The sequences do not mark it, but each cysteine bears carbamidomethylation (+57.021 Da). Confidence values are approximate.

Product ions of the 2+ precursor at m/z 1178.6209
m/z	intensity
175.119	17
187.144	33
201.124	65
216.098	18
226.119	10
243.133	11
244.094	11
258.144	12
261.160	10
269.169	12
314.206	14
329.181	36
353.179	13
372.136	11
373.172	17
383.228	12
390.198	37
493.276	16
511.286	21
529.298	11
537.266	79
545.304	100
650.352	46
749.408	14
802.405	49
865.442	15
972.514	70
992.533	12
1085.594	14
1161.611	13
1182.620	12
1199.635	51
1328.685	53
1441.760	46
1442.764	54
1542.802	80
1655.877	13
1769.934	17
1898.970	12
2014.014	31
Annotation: {"y1": 175.119, "y5": 545.304, "y7": 802.405, "y9": 972.514, "y10": 1085.594, "y11": 1199.635, "y12": 1328.685, "y14": 1542.802, "y15": 1655.877, "y16": 1769.934, "y17": 1898.970, "y18": 2014.014, "b13": 1441.760, "y11-NH3": 1182.620, "a2": 187.144, "int(EN-CO)": 216.098, "int(LE)": 243.133, "int(EN)": 244.094, "int(NLT)": 329.181, "int(KDE)": 373.172, "b13 isotope": 1442.764}
Rank 1: TIKDENLTLENLGIQEPSSVR [0.99]
Modified residues: none; Formula: C100H170N28O37; Calculated monoisotopic mass: 2355.2282 Da; Species: Saccharomyces cerevisiae; Order not fixed by the main ion series: T1-K3, T8-L9, Q15-E16, P17-V20

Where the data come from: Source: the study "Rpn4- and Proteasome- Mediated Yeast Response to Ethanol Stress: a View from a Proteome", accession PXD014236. The sample under study is from Saccharomyces cerevisiae. Recorded for this sample: medium: YPD. Enzyme: trypsin. Data were collected on Q Exactive HF.